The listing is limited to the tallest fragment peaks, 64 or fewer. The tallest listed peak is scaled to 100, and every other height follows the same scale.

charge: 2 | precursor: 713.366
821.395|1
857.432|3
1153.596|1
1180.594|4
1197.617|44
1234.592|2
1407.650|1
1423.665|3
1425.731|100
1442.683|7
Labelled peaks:
857.432  y7
1197.617  y10
1180.594  y10-NH3
1234.592  b11-NH3
1425.731  prec
Best hit: IDPSRPMTPQQR (prob. 60%); alternatively something unlisted (prob. 40%)
Observed mass: 1424.717 Da

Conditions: The sample was sourced from Homo sapiens. The peptides come from proteins digested with trypsin. What were the spectra measured on? timsTOF Pro. Fragments with a clear isotope pattern were recalculated as singly charged ions.